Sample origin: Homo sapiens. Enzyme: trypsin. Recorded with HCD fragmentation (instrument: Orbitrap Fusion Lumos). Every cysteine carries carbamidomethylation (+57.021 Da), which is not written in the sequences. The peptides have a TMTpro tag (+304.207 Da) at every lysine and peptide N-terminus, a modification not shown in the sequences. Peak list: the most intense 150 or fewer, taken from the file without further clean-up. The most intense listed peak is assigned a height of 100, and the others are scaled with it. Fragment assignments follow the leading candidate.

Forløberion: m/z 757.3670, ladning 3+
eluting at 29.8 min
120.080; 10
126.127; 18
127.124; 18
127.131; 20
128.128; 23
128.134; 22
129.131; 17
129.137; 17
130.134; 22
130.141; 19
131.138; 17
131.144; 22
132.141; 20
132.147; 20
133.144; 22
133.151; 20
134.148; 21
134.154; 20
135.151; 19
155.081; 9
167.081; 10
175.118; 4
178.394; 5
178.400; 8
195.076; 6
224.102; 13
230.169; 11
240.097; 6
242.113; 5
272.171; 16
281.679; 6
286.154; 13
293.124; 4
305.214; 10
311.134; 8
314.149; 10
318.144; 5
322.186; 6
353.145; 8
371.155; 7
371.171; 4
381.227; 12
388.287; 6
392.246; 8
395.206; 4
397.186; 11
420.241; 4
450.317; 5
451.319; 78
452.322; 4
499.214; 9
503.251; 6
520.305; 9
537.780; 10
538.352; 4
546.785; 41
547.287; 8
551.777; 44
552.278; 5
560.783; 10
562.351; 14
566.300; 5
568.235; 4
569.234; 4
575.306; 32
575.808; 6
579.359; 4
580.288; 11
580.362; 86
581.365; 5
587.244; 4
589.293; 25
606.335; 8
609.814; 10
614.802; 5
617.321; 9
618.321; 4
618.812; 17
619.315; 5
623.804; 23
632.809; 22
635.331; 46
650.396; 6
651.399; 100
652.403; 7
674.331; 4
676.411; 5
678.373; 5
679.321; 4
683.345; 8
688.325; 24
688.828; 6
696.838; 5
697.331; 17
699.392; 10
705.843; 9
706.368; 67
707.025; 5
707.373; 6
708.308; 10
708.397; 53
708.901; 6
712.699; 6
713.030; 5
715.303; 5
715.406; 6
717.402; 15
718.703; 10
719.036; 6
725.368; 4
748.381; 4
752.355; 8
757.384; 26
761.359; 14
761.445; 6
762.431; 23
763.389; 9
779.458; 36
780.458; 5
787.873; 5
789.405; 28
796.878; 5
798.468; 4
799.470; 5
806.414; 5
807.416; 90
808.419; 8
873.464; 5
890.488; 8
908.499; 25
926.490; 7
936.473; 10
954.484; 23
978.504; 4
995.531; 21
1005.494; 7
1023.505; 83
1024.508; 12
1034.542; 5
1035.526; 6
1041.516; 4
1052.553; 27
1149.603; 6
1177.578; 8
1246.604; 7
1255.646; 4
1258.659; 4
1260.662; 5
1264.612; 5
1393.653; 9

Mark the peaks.
m/z 451.319: y1 +K
m/z 580.362: y2 +E
m/z 651.399: y3 +A
m/z 779.458: y4 +Q
m/z 908.499: y5 +E
m/z 995.531: y6 +S
m/z 1052.553: y7 +G
m/z 1149.603: y8 +P
m/z 575.306: y8²⁺
m/z 392.246: b1 +S
m/z 520.305: b2 +Q
m/z 635.331: b3 +D
m/z 706.368: b4 +A
m/z 807.416: b5 +T
m/z 954.484: b6 +F
m/z 562.351: y2-H2O
m/z 281.679: y2-H2O²⁺
m/z 761.445: y4-H2O
m/z 762.431: y4-NH3
m/z 381.227: y4-H2O²⁺
m/z 890.488: y5-H2O
m/z 978.504: y6-NH3
m/z 1034.542: y7-H2O
m/z 1035.526: y7-NH3
m/z 566.300: y8-H2O²⁺
m/z 609.814: y9-H3PO4²⁺
m/z 683.345: y10-H3PO4²⁺
m/z 617.321: b3-H2O
m/z 789.405: b5-H2O
m/z 936.473: b6-H2O
m/z 1023.505: b7-H3PO4
m/z 1177.578: b9-H3PO4
m/z 1264.612: b10-H3PO4
m/z 1393.653: b11-H3PO4
m/z 678.373: a4
m/z 926.490: a6
m/z 155.081: int PG
m/z 224.102: int PGS-H2O
m/z 242.113: int PGS
m/z 371.155: int PGSE
m/z 499.214: int PGSEQ
m/z 120.080: immonium F
m/z 305.214: tag ion
m/z 126.127: reporter
m/z 127.124: reporter
m/z 127.131: reporter
m/z 128.128: reporter
m/z 128.134: reporter
m/z 129.131: reporter
m/z 129.137: reporter
m/z 130.134: reporter
m/z 130.141: reporter
m/z 131.138: reporter
m/z 131.144: reporter
m/z 132.141: reporter
m/z 132.147: reporter
m/z 133.144: reporter
m/z 133.151: reporter
m/z 134.148: reporter
m/z 134.154: reporter
m/z 135.151: reporter
m/z 452.322: y1 isotope
m/z 575.808: y8²⁺ isotope
m/z 581.365: y2 isotope
m/z 618.321: b3-H2O isotope
m/z 652.403: y3 isotope
m/z 707.373: b4 isotope
m/z 780.458: y4 isotope
m/z 808.419: b5 isotope
m/z 1024.508: b7-H3PO4 isotope

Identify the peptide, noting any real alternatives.
SQDATFS(+79.97)PGSEQAEK 99%

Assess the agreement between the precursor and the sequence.
The calculated m/z comes out at 757.3660, for an error of +1.4 ppm.

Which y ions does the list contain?
y1, y2, y3, y4, y5, y6, y7 and y8.

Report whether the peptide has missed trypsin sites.
Missed cleavages: none.

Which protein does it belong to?
Zinc finger C3HC-type protein 1 (ZC3HC1, Q86WB0), residues 329 to 343.